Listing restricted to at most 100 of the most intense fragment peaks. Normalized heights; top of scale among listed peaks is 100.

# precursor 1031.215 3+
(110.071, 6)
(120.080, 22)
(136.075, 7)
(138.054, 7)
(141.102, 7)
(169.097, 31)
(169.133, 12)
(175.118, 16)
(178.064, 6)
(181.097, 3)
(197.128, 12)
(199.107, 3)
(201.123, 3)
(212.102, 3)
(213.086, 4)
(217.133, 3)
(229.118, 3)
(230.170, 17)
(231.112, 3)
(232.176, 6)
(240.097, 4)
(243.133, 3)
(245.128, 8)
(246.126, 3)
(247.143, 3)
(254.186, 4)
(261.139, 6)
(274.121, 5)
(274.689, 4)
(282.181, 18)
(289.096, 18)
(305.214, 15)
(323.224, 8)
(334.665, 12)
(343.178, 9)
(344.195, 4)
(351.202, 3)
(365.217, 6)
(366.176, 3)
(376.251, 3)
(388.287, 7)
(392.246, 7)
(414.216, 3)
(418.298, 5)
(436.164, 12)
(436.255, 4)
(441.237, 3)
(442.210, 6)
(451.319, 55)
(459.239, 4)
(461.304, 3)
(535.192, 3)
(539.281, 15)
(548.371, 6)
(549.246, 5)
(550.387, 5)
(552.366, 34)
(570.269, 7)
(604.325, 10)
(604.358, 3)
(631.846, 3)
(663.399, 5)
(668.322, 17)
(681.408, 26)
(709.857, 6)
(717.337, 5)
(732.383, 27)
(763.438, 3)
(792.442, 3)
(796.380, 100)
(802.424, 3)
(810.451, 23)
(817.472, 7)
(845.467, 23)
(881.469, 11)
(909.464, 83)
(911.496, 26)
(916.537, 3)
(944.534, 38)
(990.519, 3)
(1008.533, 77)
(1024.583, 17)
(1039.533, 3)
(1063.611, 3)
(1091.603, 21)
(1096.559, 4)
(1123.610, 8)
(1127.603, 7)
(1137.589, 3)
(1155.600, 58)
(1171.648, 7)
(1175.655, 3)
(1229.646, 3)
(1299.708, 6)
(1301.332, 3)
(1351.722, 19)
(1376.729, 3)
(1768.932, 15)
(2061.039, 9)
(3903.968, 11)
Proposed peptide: [+304.2071]-SM[+15.9949]EQIVFPVPAIC[+57.0215]QFLTEETK[+304.2071]
Confidence: near certain
Other contenders: none close
Mods: a TMTpro tag on the N-terminus, oxidation on M2, carbamidomethylation on C13 and a TMTpro tag on K21
Chemical formula: C127[13C]14H225N27[15N]4O41S2
Protein match: Inositol 1,4,5-trisphosphate-gated calcium channel ITPR3 (Itpr3, P70227)
Protein positions: 2131-2151
Fragment assignments: 796.38 b(4), 909.46 b(5), 1008.53 b(6), 1155.60 b(7), 451.32 y(1), 944.53 b(6)-CH4SO, 552.37 y(2), 169.10 PA internal, 732.38 b(4)-CH4SO, 681.41 y(3), 911.50 y(5), 810.45 y(4), 845.47 b(5)-CH4SO, 120.08 Imm-F, 1091.60 b(7)-CH4SO, 1351.72 b(9), 282.18 PAI internal, 289.10 C[+57.0215]Q internal, 1024.58 y(6), 668.32 b(3), 539.28 b(2), 305.21 intact tag, 197.13 PV internal, 436.16 C[+57.0215]QF internal, 169.13 PV-CO internal, 881.47 a(5), 604.33 b(3)-CH4SO, 245.13 FP internal, 141.10 PA-CO internal, 1127.60 a(7), 570.27 PAIC[+57.0215]Q internal, 1171.65 y(7), 392.25 b(1), 365.22 PVPA internal, 442.21 PAIC[+57.0215] internal, 1299.71 y(8), 549.25 IC[+57.0215]QF internal, 663.40 y(3)-H2O, 717.34 PAIC[+57.0215]QF internal, 274.12 IC[+57.0215] internal, 344.20 VFP internal, 247.14 VF internal, 792.44 y(4)-H2O, 217.13 FP-CO internal, 1137.59 b(7)-H2O, 990.52 b(6)-H2O, 246.13 IC[+57.0215]-CO internal

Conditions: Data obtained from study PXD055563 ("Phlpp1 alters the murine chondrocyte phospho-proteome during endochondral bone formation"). The analysed material came from Mus musculus. The sample: material: chondrocytes; extract: total protein (unenriched); fraction: 10. The sample was digested using trypsin. Note that the instrument was Orbitrap Fusion Lumos.